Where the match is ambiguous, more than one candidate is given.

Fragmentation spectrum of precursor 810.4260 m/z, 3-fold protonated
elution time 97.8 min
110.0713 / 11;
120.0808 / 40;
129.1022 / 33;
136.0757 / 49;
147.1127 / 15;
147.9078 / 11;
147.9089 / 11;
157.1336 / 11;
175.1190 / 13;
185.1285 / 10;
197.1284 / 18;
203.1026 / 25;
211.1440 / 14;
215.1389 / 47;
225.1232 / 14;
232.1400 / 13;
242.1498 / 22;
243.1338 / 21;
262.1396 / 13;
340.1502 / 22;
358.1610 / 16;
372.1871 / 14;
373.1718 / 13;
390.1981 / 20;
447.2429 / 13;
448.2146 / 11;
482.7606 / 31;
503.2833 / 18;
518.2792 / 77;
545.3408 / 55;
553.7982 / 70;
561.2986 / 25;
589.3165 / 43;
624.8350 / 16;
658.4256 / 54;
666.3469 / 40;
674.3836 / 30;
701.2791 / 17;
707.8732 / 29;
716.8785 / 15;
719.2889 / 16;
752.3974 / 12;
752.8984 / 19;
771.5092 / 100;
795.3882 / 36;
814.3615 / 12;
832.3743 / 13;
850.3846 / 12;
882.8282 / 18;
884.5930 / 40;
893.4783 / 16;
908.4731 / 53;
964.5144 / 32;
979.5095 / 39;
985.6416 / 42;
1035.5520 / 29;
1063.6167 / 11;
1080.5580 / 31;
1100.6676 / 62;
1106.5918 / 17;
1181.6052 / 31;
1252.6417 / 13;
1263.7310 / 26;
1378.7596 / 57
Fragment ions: 120.0808 -> imm(F) | 129.1022 -> y1-H2O | 136.0757 -> imm(Y) | 147.1127 -> y1 | 211.1440 -> b2 | 242.1498 -> int VAA | 262.1396 -> y2 | 372.1871 -> y3-H2O | 373.1718 -> y3-NH3 | 390.1981 -> y3 | 503.2833 -> y4 | 666.3469 -> y5 | 795.3882 -> y6 | 893.4783 -> b8 | 908.4731 -> y7 | 964.5144 -> b9 | 979.5095 -> y8 | 1035.5520 -> b10 | 1080.5580 -> y9 | 1106.5918 -> b11 | 1181.6052 -> y10 | 1252.6417 -> y11
Sequence: IPYFTTVAAAAAATTAIEYIQDK (almost certain)
Mods: none
Molecular formula: C112H173N25O35
Theoretical neutral mass: 2428.2526 Da
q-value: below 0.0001
Protein match: Carbamoyl phosphate synthase large chain (carB, A0AA86E1A4)
Protein positions: 1050-1072
Protein's organism: Sulfurospirillum multivorans
Neutral mass: 2428.256 Da
Order not fixed by the main ion series: I1-P2, Y3-A8

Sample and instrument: Species listed for the study: Sulfurospirillum multivorans and Sulfurospirillum cavolei NBRC 109482. The proteins were cleaved with trypsin. Setup: Orbitrap Fusion, HCD.